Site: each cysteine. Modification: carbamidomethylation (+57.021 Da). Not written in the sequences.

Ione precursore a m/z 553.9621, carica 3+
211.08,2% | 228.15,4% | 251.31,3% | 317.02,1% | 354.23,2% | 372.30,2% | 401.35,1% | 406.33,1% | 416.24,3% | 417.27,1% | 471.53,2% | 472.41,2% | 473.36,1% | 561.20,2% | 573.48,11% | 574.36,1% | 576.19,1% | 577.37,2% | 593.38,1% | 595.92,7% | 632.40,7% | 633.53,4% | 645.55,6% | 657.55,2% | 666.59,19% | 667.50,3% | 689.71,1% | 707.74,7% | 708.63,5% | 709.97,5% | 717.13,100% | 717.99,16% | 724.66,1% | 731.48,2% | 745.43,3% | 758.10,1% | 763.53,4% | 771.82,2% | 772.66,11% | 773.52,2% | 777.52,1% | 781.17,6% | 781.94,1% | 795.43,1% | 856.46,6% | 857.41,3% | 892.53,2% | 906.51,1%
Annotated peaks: y5 = 632.40 | y10++ = 573.48 | y11++ +W = 666.59 | y12++ +T = 717.13 | y13++ +Q = 781.17 | b2 +VQ = 228.15 | b2-NH3 = 211.08 | y5 13C = 633.53
Call: VQTWGEEVVSEIRK (99%)
Chemical formula: C73H118N20O24; Mass error: +1.0 ppm; Matched intensity: 56%; Cleavages seen: 5 of 13; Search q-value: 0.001; From protein: Protein translocase subunit SecE (secE, Q6MJ01); Position in protein: 69-82; Order not fixed by the main ion series: G5-V9, S10-K14

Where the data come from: enzyme=trypsin. MS2 fragmentation method: CID. Expect fragment mass errors of up to 0.5 m/z.